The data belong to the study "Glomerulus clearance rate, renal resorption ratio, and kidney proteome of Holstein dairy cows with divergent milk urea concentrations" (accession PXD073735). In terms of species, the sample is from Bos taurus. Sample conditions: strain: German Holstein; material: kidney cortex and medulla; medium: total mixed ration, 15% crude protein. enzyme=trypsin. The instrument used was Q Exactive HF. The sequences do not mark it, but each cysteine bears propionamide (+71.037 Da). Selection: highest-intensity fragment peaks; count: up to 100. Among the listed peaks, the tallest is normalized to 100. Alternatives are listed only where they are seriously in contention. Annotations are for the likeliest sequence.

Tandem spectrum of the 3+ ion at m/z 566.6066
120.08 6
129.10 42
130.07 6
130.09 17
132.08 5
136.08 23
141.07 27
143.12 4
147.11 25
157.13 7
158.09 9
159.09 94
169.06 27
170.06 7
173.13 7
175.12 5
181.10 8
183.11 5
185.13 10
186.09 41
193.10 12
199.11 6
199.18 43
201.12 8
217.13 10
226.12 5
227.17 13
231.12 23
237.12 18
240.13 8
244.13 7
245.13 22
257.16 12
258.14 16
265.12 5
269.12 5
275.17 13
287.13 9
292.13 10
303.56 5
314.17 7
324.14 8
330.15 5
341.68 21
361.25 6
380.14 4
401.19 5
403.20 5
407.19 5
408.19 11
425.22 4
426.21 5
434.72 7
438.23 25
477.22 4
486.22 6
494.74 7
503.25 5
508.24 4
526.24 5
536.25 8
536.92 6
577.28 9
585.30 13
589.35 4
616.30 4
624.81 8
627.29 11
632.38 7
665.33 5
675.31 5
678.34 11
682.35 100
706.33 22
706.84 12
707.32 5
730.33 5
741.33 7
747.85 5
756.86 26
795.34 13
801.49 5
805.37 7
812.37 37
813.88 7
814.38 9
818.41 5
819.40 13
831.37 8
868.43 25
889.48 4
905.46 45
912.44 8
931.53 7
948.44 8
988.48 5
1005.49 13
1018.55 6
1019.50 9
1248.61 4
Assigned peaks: 120.08 = imm F, 129.10 = y1-H2O, 130.09 = y1-NH3, 136.08 = imm Y, 147.11 = y1, 158.09 = a2, 159.09 = imm W, 169.06 = b2-NH3, 186.09 = b2, 217.13 = int(PF-CO), 237.12 = int(TY-CO), 244.13 = int(DK), 245.13 = int(PF), 257.16 = y2-H2O, 258.14 = y2-NH3, 265.12 = int(TY), 269.12 = b3-H2O, 275.17 = y2, 287.13 = b3, 292.13 = int(YQ), 324.14 = int(HW), 341.68 = y5++, 380.14 = int(TYD), 408.19 = int(PFY), 426.21 = y6-NH3++, 434.72 = y6++, 438.23 = y3, 494.74 = y7-NH3++, 503.25 = y7++, 536.25 = int(PFYQ), 585.30 = y4, 624.81 = y9++, 665.33 = y5-NH3, 675.31 = b6-H2O, 682.35 = y5, 747.85 = y11-H2O++, 756.86 = y11++, 805.37 = y12-NH3++, 812.37 = b7-H2O, 813.88 = y12++, 814.38 = y12++ iso1, 868.43 = y6, 1005.49 = y7, 1248.61 = y9
Best match: ANTYDKHWPFYQK 99%
Mods: none; Chemical formula: C81H108N20O21; Calculated monoisotopic mass: 1696.7998 Da; Precursor mass error: -1.1 ppm; Share of listed intensity explained: 60%; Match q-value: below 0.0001; Neutral mass: 1696.798 Da; Stretches of unproven order: D5-K6